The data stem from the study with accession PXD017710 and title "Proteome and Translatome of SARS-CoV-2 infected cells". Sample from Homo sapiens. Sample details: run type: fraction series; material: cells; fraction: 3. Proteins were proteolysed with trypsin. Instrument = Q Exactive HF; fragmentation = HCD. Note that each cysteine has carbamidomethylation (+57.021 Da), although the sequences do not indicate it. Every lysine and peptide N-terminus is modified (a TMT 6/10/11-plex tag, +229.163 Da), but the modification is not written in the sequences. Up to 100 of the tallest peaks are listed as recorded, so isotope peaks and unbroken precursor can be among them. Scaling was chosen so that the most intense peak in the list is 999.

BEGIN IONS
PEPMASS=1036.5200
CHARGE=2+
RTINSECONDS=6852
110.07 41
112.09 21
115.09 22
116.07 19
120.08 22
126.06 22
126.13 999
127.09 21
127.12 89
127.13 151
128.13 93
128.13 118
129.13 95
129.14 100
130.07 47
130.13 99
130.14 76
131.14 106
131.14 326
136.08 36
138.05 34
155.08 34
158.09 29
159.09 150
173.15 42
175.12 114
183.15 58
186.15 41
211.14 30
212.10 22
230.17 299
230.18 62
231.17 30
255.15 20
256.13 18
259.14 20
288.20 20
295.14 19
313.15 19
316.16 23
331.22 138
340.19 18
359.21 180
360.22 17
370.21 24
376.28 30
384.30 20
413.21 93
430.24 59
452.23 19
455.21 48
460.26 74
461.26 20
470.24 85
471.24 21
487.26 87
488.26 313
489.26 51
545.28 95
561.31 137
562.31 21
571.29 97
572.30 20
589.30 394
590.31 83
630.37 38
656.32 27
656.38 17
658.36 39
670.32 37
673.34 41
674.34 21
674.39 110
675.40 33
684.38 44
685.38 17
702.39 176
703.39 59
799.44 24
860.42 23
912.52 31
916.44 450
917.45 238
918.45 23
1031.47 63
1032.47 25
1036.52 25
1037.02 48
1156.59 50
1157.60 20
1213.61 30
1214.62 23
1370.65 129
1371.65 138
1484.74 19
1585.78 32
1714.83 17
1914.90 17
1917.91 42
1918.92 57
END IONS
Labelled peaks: 112.09 [imm R-NH3] | 126.13 [tag reporter] | 127.09 [internal GP-CO] | 127.12 [tag reporter] | 127.13 [tag reporter] | 128.13 [tag reporter] | 128.13 [tag reporter] | 129.13 [tag reporter] | 129.14 [tag reporter] | 130.13 [tag reporter] | 130.14 [tag reporter] | 131.14 [tag reporter] | 131.14 [tag reporter] | 155.08 [internal GP] | 158.09 [y1-NH3] | 159.09 [imm W] | 175.12 [y1] | 183.15 [internal LP-CO] | 211.14 [internal LP] | 212.10 [internal GPG] | 230.17 [intact tag] | 231.17 [intact tag isotope] | 256.13 [internal PGT] | 259.14 [y2-NH3] | 313.15 [internal GPGT] | 316.16 [y3-NH3] | 331.22 [a1] | 340.19 [internal PLE] | 359.21 [b1] | 360.22 [b1 isotope] | 413.21 [y4-NH3] | 430.24 [y4] | 455.21 [internal PLED] | 460.26 [a2] | 461.26 [a2 isotope] | 487.26 [y5] | 488.26 [b2] | 489.26 [b2 isotope] | 561.31 [a3] | 562.31 [a3 isotope] | 571.29 [b3-H2O] | 572.30 [b3-H2O isotope] | 589.30 [b3] | 590.31 [b3 isotope] | 656.32 [y6-NH3] | 673.34 [y6] | 674.34 [y6 isotope] | 674.39 [a4] | 675.40 [a4 isotope] | 684.38 [b4-H2O] | 685.38 [b4-H2O isotope] | 702.39 [b4] | 703.39 [b4 isotope] | 799.44 [b5] | 912.52 [b6] | 916.44 [y8] | 917.45 [y8 isotope] | 918.45 [y8 2nd isotope] | 1031.47 [y9] | 1032.47 [y9 isotope] | 1036.52 [prec++] | 1037.02 [prec++ isotope] | 1156.59 [b8] | 1157.60 [b8 isotope] | 1213.61 [b9] | 1214.62 [b9 isotope] | 1370.65 [y12] | 1371.65 [y12 isotope] | 1585.78 [b11]
Likeliest peptide: EETLPLEDGWWGPGTR
How sure: confident
Monoisotopic mass: 2071.0214 Da
Matched intensity: 87%
Measured neutral mass: 2071.025 Da